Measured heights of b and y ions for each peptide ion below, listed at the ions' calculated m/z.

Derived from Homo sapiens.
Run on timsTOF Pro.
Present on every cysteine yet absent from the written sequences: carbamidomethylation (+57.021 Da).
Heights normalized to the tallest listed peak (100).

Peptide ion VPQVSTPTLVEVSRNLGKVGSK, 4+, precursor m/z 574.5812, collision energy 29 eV
1022.588(44%) "b10",
958.579(60%) "y9",
923.520(30%) "b9",
842.491(60%) "y16++",
810.436(73%) "b8",
743.441(73%) "y14++",
686.899(69%) "y13++",
637.365(82%) "y12++",
612.335(40%) "b6",
575.351(47%) "y6",
572.844(100%) "y11++",
523.309(68%) "y10++",
424.255(45%) "b4",
325.187(61%) "b3"

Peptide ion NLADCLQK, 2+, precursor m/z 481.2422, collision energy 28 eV
847.434(36%) "y7",
734.350(55%) "y6",
663.313(51%) "y5",
548.286(58%) "y4",
388.255(100%) "y3",
275.171(35%) "y2",
228.134(46%) "b2"

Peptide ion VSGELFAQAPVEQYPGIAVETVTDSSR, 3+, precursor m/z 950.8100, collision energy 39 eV
1519.743(55%) "b14",
1356.679(35%) "b13",
1332.661(28%) "y25++",
1331.680(40%) "y13",
1234.627(28%) "y12",
1228.621(45%) "b12",
1177.606(71%) "y11",
1109.553(45%) "y21++",
1099.578(27%) "b11",
1064.522(53%) "y10",
1010.005(55%) "y19++",
993.485(54%) "y9",
974.487(59%) "y18++",
903.457(59%) "b9",
894.416(76%) "y8",
876.426(24%) "y16++",
832.420(33%) "b8",
765.374(36%) "y7",
747.875(39%) "y14++",
704.361(82%) "b7",
666.344(100%) "y13++",
664.326(39%) "y6",
633.324(47%) "b6",
589.307(52%) "y11++",
565.258(45%) "y5",
486.256(25%) "b5",
464.210(27%) "y4"

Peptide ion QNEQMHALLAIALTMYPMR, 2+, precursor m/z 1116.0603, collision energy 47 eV
1279.690(32%) "y11",
1249.636(30%) "b11",
1166.606(57%) "y10",
982.485(63%) "y8",
952.431(56%) "b8",
911.448(48%) "y7",
839.346(74%) "b7",
798.364(43%) "y6",
768.309(99%) "b6",
631.250(85%) "b5",
403.212(99%) "y3",
372.151(100%) "b3"

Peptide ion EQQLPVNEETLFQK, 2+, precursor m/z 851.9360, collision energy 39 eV
1204.621(27%) "y10",
1008.500(9%) "y8",
765.414(18%) "y6",
695.372(15%) "b6",
636.372(53%) "y5",
499.251(100%) "b4",
422.240(29%) "y3",
386.167(74%) "b3",
258.108(52%) "b2"

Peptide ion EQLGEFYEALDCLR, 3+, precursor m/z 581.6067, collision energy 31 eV
1039.488(24%) "y8",
876.424(28%) "y7",
747.382(27%) "y6",
704.325(29%) "b6",
676.345(31%) "y5",
563.261(100%) "y4",
557.257(21%) "b5",
448.234(29%) "y3",
428.214(50%) "b4"

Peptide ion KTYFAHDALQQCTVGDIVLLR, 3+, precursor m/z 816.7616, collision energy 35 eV
1401.752(34%) "y12",
1273.693(43%) "y11",
1175.584(47%) "b10",
1145.635(41%) "y10",
1047.526(50%) "b9",
1024.499(100%) "b18++",
985.604(46%) "y9",
974.965(54%) "b17++",
955.002(26%) "y17++",
919.483(41%) "y16++",
884.556(40%) "y8",
863.405(47%) "b7",
832.398(80%) "b14++",
785.488(41%) "y7",
748.378(85%) "b6",
732.340(61%) "b12++",
728.466(41%) "y6",
652.325(67%) "b11++",
637.350(74%) "y11++",
613.440(65%) "y5",
611.319(70%) "b5",
588.296(53%) "b10++",
540.282(45%) "b4",
467.725(86%) "b8++",
432.206(51%) "b7++",
401.287(63%) "y3"

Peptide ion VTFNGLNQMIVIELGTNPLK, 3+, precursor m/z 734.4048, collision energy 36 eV
1217.635(23%) "b11",
1196.725(45%) "y11",
1118.566(40%) "b10",
1083.641(19%) "y10",
1051.569(14%) "y19++",
1005.482(44%) "b9",
984.572(30%) "y9",
874.442(24%) "b8",
871.488(30%) "y8",
746.383(32%) "b7",
742.446(56%) "y7",
632.340(32%) "b6",
629.362(100%) "y6",
572.340(16%) "y5",
519.256(17%) "b5",
492.790(49%) "y9++",
471.293(48%) "y4",
462.235(23%) "b4",
357.250(57%) "y3"